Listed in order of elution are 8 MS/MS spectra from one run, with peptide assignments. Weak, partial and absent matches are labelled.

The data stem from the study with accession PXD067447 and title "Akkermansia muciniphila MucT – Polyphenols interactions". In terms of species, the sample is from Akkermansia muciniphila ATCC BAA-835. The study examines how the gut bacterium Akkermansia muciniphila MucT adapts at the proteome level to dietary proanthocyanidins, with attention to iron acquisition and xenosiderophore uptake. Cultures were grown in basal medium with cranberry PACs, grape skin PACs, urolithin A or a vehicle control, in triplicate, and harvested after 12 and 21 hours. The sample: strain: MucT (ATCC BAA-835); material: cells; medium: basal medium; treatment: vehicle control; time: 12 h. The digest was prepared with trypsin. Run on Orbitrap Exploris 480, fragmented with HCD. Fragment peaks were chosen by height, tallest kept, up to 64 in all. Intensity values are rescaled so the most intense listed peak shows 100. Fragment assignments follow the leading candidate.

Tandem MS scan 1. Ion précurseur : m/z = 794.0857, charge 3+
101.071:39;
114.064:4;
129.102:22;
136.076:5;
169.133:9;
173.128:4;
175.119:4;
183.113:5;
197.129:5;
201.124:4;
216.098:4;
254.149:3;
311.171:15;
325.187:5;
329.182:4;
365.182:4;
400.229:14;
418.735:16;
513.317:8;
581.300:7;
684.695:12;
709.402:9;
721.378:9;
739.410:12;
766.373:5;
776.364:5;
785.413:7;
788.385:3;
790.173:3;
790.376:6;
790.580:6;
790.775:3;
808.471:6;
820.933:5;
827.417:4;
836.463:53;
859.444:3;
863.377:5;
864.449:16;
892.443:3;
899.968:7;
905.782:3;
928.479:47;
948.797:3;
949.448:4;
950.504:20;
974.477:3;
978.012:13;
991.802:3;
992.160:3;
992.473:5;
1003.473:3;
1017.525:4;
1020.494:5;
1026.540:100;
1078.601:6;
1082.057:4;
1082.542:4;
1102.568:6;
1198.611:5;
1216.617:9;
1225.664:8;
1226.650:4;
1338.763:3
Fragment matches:
mz,ion
101.071,imm. Q
169.133,PV-CO internal
173.128,a2
175.119,y1
183.113,b2-H2O
197.129,PV internal
201.124,b2
216.098,SQ internal
254.149,PVG internal
311.171,b3-H2O
325.187,QPV internal
329.182,b3
400.229,y4
418.735,y8++
513.317,y5
684.695,y20+++
739.410,y7
785.413,y14++
820.933,y15++
836.463,y8
864.449,y16++
899.968,y17++
928.479,y18++
950.504,y9
978.012,y19++
1017.525,y20-H2O++
1026.540,y20++
1078.601,y10
1082.057,y21-NH3++
1225.664,y11
1338.763,y12
Ranked matches:
  LSQPVGASAGC(+71.04)IFKNPPEIPAGR | 70%
  other | 30%

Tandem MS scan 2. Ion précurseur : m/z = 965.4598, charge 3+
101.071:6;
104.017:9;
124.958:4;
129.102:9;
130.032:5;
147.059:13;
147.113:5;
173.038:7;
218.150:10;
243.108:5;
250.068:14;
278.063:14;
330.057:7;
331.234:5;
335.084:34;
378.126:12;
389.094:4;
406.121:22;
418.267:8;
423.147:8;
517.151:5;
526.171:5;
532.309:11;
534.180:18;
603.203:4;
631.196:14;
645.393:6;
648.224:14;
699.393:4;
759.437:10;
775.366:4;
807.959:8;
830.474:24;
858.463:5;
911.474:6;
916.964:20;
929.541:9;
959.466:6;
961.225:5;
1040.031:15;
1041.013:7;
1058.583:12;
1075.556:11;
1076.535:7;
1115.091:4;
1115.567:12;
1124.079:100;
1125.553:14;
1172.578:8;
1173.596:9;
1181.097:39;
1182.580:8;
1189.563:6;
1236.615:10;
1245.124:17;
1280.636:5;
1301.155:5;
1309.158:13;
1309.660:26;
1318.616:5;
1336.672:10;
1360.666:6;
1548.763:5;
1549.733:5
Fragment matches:
mz,ion
101.071,imm. Q
129.102,y1-H2O
147.059,a1
147.113,y1
218.150,y2
243.108,QN internal
250.068,a2
278.063,b2
331.234,y3
335.084,b3
378.126,a4
406.121,b4
418.267,y4
517.151,b5-NH3
532.309,y5
534.180,b5
631.196,b6-NH3
645.393,y6
648.224,b6
699.393,PAFVRQ internal
759.437,y7
830.474,y8
916.964,y16++
929.541,y9
1040.031,y18++
1058.583,y10
1075.556,y19++
1115.567,y20-NH3++
1124.079,y20++
1172.578,y21-NH3++
1181.097,y21++
1236.615,y22-NH3++
1245.124,y22++
1280.636,y23++
1309.158,y24++
1309.660,y24++ isotope
1336.672,y12
1360.666,y25++
1548.763,y14
Ranked matches:
  C(+71.04)CGAQNPAFVRQPDYDEVANLNSIAK | 75%
  other | 25%

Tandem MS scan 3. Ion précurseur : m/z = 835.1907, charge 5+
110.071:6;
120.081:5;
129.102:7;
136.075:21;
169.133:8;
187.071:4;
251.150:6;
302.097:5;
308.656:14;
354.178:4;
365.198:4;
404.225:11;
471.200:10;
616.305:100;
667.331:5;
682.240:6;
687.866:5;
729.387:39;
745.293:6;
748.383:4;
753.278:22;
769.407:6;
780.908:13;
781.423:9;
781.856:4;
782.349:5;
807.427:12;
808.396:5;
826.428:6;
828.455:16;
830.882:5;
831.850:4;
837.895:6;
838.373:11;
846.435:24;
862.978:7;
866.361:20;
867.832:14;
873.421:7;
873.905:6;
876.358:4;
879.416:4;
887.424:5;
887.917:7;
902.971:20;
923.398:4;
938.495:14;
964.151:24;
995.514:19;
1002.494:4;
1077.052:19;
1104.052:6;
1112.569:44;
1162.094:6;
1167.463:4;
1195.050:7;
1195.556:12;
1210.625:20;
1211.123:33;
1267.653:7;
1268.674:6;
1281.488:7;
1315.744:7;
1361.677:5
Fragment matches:
mz,ion
110.071,imm. H
129.102,y1-H2O
136.075,imm. Y
187.071,GE internal
302.097,GED internal
471.200,PAGMN internal
682.240,b6
687.866,y11++
745.293,b15-NH3++
748.383,y6
753.278,b7
780.908,y12++
807.427,y20+++
838.373,a8
846.435,y13++
866.361,b8
867.832,b17-NH3++
876.358,b17++
902.971,y14++
923.398,b9
938.495,y15++
964.151,y25+++
995.514,y16++
1077.052,y17++
1104.052,y18-NH3++
1112.569,y18++
1162.094,y19++
1167.463,b11
1210.625,y20++
1211.123,y20++ isotope
1267.653,y21++
1281.488,b12
1361.677,y23++
Ranked matches:
  GNHDEEAIGEDNPAGMNPVAYNALMWTRQQLSEEQKK at M+1 | 95%
PTMs: none; Monoisotopic mass: 4169.9171 Da; Intensity explained: 56%; Protein match: Metallophosphoesterase (Amuc_1856, B2UN59); Organism: Akkermansia muciniphila

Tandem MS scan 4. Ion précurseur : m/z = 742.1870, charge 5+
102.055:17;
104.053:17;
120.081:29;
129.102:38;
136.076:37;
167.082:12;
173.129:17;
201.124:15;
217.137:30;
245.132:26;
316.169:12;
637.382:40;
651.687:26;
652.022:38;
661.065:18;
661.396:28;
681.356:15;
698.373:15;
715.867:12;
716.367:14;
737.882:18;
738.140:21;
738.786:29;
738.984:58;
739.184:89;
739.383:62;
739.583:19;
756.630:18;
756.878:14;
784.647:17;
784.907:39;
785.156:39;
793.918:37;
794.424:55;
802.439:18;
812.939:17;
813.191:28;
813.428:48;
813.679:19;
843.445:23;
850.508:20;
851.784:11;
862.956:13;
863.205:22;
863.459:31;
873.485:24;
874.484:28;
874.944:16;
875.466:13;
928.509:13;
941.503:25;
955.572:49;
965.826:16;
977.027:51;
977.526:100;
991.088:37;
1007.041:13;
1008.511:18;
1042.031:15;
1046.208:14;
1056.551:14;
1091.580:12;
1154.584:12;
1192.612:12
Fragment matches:
mz,ion
102.055,imm. E
104.053,imm. M
120.081,imm. F
129.102,y1-H2O
136.076,imm. Y
316.169,LAM internal
651.687,y17+++
652.022,y17+++ isotope
715.867,y11++
716.367,y33^5
756.878,y12-NH3++
784.907,y13-H2O++
793.918,y13++
794.424,y13++ isotope
802.439,b8
812.939,b16++
843.445,y14++
873.485,b9
874.484,b9 isotope
928.509,y16++
977.027,y17++
977.526,y17++ isotope
1008.511,y8-NH3
1154.584,y9
1192.612,b12-H2O
Ranked matches:
  KLLGEGGFAYSSLAMVEPGIVGVLYEENQEHIKK at M+1 | 90%
PTMs: none; Monoisotopic mass: 3704.9124 Da; Intensity explained: 41%; Protein match: exo-alpha-sialidase (Amuc_0625, B2UPI5); Organism: Akkermansia muciniphila

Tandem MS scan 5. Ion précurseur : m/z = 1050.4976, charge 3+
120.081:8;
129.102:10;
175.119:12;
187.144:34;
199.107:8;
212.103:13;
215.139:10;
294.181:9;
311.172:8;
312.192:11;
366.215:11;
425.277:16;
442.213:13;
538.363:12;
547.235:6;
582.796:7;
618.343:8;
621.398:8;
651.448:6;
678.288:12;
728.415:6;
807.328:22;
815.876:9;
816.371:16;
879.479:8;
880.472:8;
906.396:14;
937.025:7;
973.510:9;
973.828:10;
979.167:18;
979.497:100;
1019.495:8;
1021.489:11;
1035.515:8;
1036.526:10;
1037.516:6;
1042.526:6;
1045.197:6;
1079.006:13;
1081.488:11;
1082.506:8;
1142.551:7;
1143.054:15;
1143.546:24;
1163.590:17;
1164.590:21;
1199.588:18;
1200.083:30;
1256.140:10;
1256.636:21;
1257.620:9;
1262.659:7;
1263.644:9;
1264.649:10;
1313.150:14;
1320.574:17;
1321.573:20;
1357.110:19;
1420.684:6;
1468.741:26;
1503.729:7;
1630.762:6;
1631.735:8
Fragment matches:
mz,ion
120.081,imm. F
129.102,a2
175.119,y1
212.103,GPG internal
311.172,b4
678.288,y5
807.328,y6
815.876,y14++
816.371,y14++ isotope
906.396,y7
979.497,b10-H2O
1019.495,y8
1036.526,b11-H2O
1320.574,y11
1321.573,y11 isotope
1630.762,y14
Ranked matches:
  VGPGM(+15.99)PVEITGFSETPNVGDELVEMENER at M+1 | 65%
  VGPGMP(+15.99)VEITGFSETPNVGDELVEMENER at M+1 | 15%
  other | 20%
Same sequence; the site is what is uncertain.
Protein match: Translation initiation factor IF-2 (infB, B2UQQ3); Organism: Akkermansia muciniphila

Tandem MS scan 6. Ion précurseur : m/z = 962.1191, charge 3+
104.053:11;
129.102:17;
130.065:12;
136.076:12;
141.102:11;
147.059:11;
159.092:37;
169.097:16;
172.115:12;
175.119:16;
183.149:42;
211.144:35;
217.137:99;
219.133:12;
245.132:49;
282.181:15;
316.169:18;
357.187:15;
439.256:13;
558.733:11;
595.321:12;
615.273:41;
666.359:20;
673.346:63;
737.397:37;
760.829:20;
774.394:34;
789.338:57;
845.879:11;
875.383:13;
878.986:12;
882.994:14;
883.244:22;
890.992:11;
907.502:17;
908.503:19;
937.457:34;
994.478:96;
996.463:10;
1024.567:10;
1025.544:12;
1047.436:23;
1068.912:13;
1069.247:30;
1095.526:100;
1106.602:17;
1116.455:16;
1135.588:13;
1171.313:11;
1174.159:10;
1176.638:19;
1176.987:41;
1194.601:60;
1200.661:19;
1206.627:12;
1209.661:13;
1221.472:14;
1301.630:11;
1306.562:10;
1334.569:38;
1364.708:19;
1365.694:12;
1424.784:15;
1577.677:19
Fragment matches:
mz,ion
104.053,imm. M
136.076,imm. Y
159.092,imm. W
175.119,y1
615.273,b5
673.346,y6
760.829,b12++
774.394,y7
789.338,b13++
845.879,b14++
875.383,b7
937.457,y8
994.478,y9
1047.436,b9
1095.526,y10
1194.601,y11
1334.569,b11
1364.708,y13
1577.677,b13
Ranked matches:
  RLDDDPYGDC(+71.04)IWGIVTGYTPQAAMR | 75%
  other | 25%

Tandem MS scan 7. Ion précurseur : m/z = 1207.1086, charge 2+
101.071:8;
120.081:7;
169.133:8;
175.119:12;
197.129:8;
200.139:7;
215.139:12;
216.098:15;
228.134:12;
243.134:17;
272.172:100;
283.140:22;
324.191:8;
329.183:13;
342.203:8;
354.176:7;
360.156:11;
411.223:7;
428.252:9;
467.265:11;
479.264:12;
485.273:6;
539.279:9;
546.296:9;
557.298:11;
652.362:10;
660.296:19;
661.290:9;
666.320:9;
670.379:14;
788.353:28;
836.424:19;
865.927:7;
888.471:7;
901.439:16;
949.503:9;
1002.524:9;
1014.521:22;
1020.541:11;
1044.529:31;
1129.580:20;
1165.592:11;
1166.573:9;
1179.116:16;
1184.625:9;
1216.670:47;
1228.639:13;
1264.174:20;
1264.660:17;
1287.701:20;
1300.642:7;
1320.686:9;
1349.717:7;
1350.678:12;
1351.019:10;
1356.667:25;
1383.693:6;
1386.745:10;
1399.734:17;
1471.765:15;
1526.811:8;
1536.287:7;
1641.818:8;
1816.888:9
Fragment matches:
mz,ion
101.071,imm. Q
175.119,y1
200.139,a2
228.134,b2
272.172,y2
354.176,b4-H2O
467.265,b5-H2O
485.273,b5
660.296,y6
788.353,y7
901.439,y8
1014.521,y9
1184.625,y11
1356.667,y13
1641.818,y16
Ranked matches:
  NIGSLLC(+71.04)DGIGDAVLIQGESDPR | 65%
  other | 35%

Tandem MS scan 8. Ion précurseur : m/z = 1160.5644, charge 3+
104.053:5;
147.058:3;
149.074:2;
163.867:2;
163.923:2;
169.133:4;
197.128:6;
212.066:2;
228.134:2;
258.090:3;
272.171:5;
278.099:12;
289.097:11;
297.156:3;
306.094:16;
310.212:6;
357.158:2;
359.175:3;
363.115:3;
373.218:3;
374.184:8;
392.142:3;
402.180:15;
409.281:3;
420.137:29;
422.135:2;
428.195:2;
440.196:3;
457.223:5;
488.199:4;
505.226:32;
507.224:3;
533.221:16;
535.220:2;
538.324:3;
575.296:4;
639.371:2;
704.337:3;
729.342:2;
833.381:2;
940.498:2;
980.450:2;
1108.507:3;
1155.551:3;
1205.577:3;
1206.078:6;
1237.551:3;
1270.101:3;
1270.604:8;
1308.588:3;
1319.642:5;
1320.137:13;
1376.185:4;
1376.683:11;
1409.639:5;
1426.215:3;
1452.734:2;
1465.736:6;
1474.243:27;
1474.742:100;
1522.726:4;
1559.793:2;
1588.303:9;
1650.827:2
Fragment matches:
mz,ion
104.053,imm. M
228.134,GGI internal
272.171,y2
278.099,a2
289.097,C(+71.04)GG internal
306.094,b2
310.212,IPV internal
363.115,b3
373.218,y3
392.142,a4
402.180,C(+71.04)GGI internal
409.281,PVIV internal
420.137,b4
505.226,a5
533.221,b5
538.324,PVIVE internal
575.296,y5
639.371,PVIVET internal
704.337,y6
729.342,b7
833.381,y7
980.450,y8
1108.507,y9
1205.577,y21++
1206.078,y21++ isotope
1237.551,y10
1270.101,y22++
1270.604,y22++ isotope
1308.588,y11
1409.639,y12
1522.726,y13
1650.827,y14
Ranked matches:
  MC(+71.04)GGIPVIVETTAENGWKLTAEQFEEAMTPR | 75%
  other | 25%